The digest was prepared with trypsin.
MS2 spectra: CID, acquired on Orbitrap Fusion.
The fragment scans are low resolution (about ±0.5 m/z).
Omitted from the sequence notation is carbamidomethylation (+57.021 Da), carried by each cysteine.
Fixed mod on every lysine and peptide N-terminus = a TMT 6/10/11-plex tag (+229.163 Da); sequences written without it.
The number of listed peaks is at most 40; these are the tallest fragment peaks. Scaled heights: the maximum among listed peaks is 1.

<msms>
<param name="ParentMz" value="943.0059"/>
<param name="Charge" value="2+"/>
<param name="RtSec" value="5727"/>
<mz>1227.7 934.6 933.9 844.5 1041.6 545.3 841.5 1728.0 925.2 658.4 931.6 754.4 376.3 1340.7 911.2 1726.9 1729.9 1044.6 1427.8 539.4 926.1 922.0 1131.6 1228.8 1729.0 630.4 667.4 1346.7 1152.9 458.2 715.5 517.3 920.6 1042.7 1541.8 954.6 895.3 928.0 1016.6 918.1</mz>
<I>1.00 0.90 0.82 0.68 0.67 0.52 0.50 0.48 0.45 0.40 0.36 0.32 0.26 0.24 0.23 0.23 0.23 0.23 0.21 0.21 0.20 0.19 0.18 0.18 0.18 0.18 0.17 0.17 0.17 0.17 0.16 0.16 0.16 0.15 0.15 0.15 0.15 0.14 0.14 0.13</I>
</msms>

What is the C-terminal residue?
Lysine (K)

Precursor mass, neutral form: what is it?
1883.997 Da; that is (m/z − 1.00728) times 2.

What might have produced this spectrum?
#1 NNSIGESLSSQYK	very strong

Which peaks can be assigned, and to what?
376.3 y1 | 458.2 b2 | 517.3 a3 | 539.4 y2 | 545.3 b3 | 630.4 a4 | 658.4 b4 | 667.4 y3 | 715.5 b5 | 754.4 y4 | 841.5 y5 | 844.5 b6 | 931.6 b7 | 933.9 prec-H2O 2+ | 954.6 y6 | 1016.6 a8 | 1041.6 y7 | 1042.7 y7 isotope | 1044.6 b8 | 1131.6 b9 | 1227.7 y9 | 1228.8 y9 isotope | 1340.7 y10 | 1346.7 b11 | 1427.8 y11 | 1541.8 y12

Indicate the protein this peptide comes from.
Transmembrane protein 200A (TMEM200A, Q86VY9), residues 348 to 360.

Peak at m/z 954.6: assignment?
m/z 954.6: y6, the last 6 residues (LSSQYK), charge 1+.